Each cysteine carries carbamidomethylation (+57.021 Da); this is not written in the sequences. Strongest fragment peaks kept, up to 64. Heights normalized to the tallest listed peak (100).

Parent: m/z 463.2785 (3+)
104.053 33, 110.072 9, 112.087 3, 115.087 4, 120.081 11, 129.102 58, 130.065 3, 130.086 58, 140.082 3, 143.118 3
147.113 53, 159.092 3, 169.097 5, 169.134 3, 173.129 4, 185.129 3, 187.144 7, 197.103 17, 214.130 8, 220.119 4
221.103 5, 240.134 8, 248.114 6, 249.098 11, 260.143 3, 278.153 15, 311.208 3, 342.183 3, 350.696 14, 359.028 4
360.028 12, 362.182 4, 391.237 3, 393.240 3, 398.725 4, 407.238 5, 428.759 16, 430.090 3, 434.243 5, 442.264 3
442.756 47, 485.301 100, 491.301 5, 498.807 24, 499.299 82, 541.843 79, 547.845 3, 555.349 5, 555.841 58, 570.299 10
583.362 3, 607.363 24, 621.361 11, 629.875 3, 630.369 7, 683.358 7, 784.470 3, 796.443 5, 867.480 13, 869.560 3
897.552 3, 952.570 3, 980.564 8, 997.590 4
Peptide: GRVSGSRLAILMK
Confidence in the match: firm, 99%
Explained intensity: 56% | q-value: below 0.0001 | Species: Mus musculus | Measured neutral mass: 1386.814 Da
Peak assignments: {"147.113": "y1+ +K", "278.153": "y2+ +M", "391.237": "y3+ +L", "214.130": "b2+ +GR", "350.696": "b7++", "407.238": "b8++ +L", "442.756": "b9++ +A", "997.590": "b10+ +I", "499.299": "b10++", "555.841": "b11++ +L", "621.361": "b12++ +M", "129.102": "y1-H2O+", "130.086": "y1-NH3+", "260.143": "y2-H2O+", "197.103": "b2-NH3+", "683.358": "b7-NH3+", "342.183": "b7-NH3++", "796.443": "b8-NH3+", "398.725": "b8-NH3++", "867.480": "b9-NH3+", "434.243": "b9-NH3++", "980.564": "b10-NH3+", "185.129": "int. LA", "104.053": "M immonium", "112.087": "R-NH3 immonium"}

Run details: This one is from Mus musculus. The sample: fraction: SAX fraction pH 11. Protease: trypsin. Fragmentation was carried out by HCD.